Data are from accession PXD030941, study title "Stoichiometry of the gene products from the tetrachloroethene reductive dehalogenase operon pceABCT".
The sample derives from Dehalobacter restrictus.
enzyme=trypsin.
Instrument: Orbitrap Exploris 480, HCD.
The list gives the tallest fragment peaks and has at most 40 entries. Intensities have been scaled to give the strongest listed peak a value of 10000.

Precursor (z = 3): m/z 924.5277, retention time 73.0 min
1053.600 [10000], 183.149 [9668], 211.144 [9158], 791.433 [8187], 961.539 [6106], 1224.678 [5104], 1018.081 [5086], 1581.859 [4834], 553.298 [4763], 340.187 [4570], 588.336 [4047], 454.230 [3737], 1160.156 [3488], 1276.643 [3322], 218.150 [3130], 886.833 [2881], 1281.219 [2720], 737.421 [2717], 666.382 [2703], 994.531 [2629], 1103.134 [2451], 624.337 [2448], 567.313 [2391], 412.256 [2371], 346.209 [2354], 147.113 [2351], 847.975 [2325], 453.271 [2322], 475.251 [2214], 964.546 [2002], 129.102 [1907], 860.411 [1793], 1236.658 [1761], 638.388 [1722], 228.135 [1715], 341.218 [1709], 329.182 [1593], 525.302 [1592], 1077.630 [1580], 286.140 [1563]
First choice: IPIENVAINLIPVNRVEIADIEQAK (very strong, 99%)
Formula: C124H211N33O38
Monoisotopic mass: 2770.5593 Da
Error: +0.7 ppm
Protein: Probable transcriptional regulatory protein GQ588_09005 (GQ588_09005, A0A857DJT9)
Taxon: Dehalobacter restrictus
Annotated peaks:
m/z 129.102: y1-H2O
m/z 147.113: y1
m/z 183.149: a2
m/z 211.144: b2
m/z 218.150: y2
m/z 228.135: IN internal
m/z 329.182: y3-NH3
m/z 340.187: PIE internal
m/z 341.218: INL internal
m/z 346.209: y3
m/z 412.256: AINL internal
m/z 453.271: b4
m/z 454.230: PIEN internal
m/z 475.251: y4
m/z 553.298: PIENV internal
m/z 567.313: b5
m/z 588.336: y5
m/z 624.337: PIENVA internal
m/z 638.388: a6
m/z 666.382: b6
m/z 737.421: b7
m/z 791.433: y14^2+
m/z 847.975: y15^2+
m/z 886.833: y24^3+
m/z 961.539: y17^2+
m/z 964.546: b9
m/z 1018.081: y18^2+
m/z 1053.600: y19^2+
m/z 1077.630: b10
m/z 1103.134: y20^2+
m/z 1160.156: y21^2+
m/z 1224.678: y22^2+
m/z 1281.219: y23^2+
m/z 1581.859: y14